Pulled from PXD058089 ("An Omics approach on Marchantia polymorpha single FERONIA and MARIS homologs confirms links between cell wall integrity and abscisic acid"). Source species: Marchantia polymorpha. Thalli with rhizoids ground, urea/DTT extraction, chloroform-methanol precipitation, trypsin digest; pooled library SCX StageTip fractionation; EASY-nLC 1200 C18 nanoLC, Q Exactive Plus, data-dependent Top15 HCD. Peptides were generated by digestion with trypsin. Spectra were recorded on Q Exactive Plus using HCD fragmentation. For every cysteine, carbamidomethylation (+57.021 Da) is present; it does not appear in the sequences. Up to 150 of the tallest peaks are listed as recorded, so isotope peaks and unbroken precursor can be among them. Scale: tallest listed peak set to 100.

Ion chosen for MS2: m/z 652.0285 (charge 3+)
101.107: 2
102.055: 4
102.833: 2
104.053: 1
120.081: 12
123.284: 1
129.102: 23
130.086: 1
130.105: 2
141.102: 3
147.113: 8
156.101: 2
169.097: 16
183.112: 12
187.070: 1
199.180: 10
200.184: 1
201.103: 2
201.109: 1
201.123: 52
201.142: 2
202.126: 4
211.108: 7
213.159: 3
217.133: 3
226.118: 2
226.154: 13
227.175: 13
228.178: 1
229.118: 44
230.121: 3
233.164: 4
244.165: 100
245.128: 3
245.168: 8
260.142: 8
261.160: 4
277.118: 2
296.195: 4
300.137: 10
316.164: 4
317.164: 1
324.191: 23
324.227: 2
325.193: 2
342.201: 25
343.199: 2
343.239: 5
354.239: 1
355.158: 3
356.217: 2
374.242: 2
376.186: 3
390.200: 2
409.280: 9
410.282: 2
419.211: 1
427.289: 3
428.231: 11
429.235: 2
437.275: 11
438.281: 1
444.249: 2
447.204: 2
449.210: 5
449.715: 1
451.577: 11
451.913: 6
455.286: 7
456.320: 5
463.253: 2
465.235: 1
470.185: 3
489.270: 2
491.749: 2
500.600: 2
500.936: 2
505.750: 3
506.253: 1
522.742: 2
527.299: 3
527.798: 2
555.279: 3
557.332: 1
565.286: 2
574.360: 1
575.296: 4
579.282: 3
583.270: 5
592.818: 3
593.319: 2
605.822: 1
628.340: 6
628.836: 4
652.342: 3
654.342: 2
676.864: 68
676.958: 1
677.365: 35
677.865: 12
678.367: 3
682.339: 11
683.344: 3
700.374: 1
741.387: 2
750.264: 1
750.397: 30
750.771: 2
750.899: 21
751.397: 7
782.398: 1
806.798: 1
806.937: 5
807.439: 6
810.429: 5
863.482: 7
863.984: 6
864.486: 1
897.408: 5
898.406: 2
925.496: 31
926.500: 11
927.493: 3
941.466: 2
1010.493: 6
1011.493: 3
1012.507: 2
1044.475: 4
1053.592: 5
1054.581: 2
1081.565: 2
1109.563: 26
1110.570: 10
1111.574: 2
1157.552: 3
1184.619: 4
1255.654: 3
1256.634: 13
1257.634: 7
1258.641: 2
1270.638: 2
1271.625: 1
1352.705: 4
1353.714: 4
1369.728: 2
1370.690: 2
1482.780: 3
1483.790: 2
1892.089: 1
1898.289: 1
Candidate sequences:
  EVLLFPAMKPQEDIVPK	99%
Modified residues: none; Molecular formula: C91H148N20O25S; Share of listed intensity explained: 75%; Bonds covered: 11 of 16; Protein match: Lysine--tRNA ligase (AXG93_1862s1350, A0A176W7Y4); Precursor neutral mass: 1953.064 Da; Order not shown by the fragments: E1-V2, P10-D13, I14-V15
Peaks accounted for: 147.113 y1 +K | 244.165 y2 +P | 456.320 y4 +IV | 925.496 y8 | 463.253 y8^2+ | 1053.592 y9 +K | 527.299 y9^2+ | 592.818 y10^2+ +M | 628.340 y11^2+ +A | 676.864 y12^2+ +P | 750.397 y13^2+ +F | 806.937 y14^2+ +L | 863.482 y15^2+ +L | 229.118 b2 +EV | 342.201 b3 +L | 455.286 b4 +L | 129.102 y1-H2O | 130.086 y1-NH3 | 226.154 y2-H2O | 810.429 y7-H2O | 741.387 y13-H2O^2+ | 211.108 b2-H2O | 324.191 b3-H2O | 437.275 b4-H2O | 102.055 a1 | 201.123 a2 | 427.289 a4 | 141.102 int(PA-CO) | 169.097 int(PA) | 199.180 int(LL-CO) | 213.159 int(VL) | 217.133 int(FP-CO) | 226.118 int(PQ) | 227.175 int(LL) | 233.164 int(LF-CO) | 245.128 int(FP) | 260.142 int(MK) | 261.160 int(LF) | 300.137 int(PAM) | 316.164 int(FPA) | 355.158 int(PQE) | 374.242 int(LLF) | 428.231 int(PAMK) | 447.204 int(FPAM) | 470.185 int(PQED) | 583.270 int(PQEDI) | 682.339 int(PQEDIV) | 101.107 imm. K | 104.053 imm. M | 120.081 imm. F | 130.105 y1-H2O 13C | 200.184 int(LL-CO) 13C | 202.126 a2 13C | 228.178 int(LL) 13C | 230.121 b2 13C | 245.168 y2 13C | 325.193 b3-H2O 13C | 429.235 int(PAMK) 13C | 438.281 b4-H2O 13C | 527.798 y9^2+ 13C | 593.319 y10^2+ 13C | 677.365 y12^2+ 13C | 677.865 y12^2+ 13C2 | 678.367 y12^2+ 13C3 | 683.344 int(PQEDIV) 13C | 750.899 y13^2+ 13C | 751.397 y13^2+ 13C2 | 807.439 y14^2+ 13C | 863.984 y15^2+ 13C | 864.486 y15^2+ 13C2 | 926.500 y8 13C